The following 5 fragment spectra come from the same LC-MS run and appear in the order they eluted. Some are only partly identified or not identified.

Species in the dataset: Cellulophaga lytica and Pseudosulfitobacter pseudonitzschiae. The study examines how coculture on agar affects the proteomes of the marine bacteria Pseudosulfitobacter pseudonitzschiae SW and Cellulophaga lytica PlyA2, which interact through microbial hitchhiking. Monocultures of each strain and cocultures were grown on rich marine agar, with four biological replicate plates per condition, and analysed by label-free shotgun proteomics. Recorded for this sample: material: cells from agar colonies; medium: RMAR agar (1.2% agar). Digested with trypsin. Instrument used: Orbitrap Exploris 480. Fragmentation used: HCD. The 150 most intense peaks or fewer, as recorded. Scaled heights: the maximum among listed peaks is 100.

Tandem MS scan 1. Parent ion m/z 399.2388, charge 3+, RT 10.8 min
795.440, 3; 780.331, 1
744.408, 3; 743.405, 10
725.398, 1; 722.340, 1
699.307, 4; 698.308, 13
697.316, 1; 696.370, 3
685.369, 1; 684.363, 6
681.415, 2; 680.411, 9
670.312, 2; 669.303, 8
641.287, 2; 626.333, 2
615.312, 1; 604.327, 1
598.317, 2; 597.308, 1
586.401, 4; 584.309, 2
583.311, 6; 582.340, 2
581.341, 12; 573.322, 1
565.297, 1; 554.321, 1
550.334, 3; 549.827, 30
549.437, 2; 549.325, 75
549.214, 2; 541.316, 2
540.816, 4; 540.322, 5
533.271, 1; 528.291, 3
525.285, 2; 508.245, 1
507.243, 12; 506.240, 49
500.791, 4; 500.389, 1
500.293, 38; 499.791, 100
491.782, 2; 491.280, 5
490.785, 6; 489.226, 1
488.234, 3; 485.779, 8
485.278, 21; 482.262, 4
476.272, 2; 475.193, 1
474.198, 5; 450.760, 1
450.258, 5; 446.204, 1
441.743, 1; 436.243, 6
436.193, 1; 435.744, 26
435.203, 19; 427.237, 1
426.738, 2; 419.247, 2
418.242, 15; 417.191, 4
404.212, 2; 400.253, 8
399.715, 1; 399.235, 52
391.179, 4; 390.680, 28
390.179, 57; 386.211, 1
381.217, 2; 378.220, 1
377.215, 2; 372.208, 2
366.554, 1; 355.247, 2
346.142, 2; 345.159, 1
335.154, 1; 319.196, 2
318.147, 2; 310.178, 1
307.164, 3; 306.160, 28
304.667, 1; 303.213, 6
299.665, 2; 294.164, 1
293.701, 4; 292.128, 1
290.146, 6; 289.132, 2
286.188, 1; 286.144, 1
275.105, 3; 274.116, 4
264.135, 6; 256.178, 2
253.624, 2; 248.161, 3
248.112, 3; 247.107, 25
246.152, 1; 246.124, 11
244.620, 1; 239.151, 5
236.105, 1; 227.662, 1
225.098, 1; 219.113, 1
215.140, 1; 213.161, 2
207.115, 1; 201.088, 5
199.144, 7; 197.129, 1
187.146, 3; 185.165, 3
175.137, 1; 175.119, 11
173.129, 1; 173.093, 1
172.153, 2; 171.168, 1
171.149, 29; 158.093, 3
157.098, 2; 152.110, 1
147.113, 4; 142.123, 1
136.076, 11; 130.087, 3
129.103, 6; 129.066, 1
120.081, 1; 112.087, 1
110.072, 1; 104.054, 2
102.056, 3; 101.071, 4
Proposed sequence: not identified

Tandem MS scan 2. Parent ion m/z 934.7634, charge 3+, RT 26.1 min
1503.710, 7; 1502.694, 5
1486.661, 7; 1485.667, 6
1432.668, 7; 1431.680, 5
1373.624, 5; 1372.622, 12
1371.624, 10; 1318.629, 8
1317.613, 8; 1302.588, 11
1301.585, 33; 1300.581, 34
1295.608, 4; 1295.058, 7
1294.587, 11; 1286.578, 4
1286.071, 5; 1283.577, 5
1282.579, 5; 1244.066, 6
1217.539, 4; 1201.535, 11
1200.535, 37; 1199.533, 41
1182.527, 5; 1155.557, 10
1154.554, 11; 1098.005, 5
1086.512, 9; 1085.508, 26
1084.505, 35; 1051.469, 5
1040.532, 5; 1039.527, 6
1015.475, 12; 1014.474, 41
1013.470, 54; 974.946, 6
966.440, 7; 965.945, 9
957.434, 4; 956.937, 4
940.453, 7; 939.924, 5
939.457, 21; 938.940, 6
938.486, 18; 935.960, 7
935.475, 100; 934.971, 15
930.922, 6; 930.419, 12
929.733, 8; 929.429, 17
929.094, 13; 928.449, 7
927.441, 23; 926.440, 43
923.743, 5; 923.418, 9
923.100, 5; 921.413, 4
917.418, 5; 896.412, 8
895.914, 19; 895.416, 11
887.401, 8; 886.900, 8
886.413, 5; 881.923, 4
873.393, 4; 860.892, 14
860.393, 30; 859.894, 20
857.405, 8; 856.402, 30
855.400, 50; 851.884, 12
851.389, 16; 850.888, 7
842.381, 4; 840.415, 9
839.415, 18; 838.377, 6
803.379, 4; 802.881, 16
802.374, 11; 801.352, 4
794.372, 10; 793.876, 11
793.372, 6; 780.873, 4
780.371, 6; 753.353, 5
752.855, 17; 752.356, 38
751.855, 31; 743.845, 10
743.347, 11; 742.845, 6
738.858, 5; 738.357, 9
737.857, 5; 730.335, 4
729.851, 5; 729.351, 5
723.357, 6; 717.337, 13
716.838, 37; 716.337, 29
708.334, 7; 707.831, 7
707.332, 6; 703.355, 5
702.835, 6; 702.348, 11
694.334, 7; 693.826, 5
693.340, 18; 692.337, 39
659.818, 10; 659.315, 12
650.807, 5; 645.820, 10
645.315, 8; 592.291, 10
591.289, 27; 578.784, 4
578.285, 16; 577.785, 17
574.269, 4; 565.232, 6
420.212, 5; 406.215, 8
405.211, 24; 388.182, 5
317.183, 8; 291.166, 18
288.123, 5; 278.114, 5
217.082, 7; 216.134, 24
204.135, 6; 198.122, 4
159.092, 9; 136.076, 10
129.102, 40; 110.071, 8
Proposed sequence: unidentified

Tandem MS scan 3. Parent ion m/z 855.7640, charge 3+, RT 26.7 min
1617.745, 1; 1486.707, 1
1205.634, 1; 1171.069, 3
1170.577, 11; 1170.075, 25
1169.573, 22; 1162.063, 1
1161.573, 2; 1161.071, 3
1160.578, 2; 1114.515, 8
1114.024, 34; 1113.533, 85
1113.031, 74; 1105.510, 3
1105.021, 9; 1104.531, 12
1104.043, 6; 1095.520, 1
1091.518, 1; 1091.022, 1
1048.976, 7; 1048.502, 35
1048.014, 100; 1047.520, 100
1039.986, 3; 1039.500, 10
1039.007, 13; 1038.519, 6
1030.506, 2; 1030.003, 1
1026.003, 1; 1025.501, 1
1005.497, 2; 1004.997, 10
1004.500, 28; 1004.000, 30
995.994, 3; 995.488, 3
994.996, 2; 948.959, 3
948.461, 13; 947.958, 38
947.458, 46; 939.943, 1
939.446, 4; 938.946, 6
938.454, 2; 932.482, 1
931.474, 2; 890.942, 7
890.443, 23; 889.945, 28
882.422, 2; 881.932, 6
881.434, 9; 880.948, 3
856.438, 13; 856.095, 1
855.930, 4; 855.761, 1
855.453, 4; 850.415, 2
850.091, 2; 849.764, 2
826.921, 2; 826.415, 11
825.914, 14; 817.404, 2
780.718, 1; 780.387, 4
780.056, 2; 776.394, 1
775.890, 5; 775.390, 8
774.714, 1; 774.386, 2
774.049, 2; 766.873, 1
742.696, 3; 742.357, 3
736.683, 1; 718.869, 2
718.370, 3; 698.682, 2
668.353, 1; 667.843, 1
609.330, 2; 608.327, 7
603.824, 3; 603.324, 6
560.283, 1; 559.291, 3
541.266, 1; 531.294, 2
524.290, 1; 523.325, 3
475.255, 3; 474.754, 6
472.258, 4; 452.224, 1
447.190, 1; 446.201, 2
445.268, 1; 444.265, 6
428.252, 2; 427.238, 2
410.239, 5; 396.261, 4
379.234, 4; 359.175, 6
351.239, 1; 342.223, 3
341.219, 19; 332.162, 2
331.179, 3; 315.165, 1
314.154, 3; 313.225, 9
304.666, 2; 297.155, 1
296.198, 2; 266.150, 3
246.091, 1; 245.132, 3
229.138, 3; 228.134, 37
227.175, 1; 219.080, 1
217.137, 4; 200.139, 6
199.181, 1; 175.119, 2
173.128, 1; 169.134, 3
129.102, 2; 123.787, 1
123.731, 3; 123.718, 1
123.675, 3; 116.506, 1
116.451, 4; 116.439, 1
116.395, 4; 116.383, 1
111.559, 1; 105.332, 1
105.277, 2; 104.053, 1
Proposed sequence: unassigned

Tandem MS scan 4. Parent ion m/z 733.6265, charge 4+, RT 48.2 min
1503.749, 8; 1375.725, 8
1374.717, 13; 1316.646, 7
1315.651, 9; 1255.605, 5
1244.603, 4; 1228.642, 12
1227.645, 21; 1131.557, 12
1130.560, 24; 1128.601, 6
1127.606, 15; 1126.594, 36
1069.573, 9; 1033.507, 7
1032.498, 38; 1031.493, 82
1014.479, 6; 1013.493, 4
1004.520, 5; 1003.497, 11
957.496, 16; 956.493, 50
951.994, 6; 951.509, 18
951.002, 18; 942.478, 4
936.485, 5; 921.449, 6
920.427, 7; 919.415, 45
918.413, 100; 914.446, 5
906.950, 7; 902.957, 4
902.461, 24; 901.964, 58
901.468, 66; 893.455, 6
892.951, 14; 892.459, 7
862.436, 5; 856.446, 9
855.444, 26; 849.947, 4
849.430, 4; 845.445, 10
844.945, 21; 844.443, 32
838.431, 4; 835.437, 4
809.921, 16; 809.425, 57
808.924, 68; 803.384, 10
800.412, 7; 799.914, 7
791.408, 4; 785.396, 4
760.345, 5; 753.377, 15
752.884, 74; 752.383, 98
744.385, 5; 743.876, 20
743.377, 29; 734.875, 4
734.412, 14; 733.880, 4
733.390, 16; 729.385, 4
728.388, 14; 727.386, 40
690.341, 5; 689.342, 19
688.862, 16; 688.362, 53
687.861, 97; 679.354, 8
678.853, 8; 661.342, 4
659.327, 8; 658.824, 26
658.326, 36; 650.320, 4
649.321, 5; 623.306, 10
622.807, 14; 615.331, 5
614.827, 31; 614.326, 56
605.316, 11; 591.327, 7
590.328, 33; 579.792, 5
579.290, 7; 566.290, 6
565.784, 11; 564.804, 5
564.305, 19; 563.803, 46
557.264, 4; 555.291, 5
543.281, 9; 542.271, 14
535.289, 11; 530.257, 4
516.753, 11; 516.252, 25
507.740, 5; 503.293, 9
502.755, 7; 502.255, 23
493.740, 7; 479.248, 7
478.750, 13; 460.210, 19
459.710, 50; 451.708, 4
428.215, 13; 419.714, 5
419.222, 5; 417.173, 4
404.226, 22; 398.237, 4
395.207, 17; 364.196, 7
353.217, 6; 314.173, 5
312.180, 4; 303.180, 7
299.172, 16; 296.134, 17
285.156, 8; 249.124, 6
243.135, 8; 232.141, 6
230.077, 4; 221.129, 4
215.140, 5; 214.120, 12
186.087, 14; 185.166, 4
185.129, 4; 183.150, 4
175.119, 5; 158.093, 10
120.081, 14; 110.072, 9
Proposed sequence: unknown

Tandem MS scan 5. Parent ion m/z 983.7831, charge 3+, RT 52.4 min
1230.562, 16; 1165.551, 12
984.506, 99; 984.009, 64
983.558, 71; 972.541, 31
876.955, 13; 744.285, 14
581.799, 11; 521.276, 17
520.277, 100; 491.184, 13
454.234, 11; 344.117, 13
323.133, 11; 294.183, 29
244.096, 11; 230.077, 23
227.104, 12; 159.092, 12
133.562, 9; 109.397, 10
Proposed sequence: unknown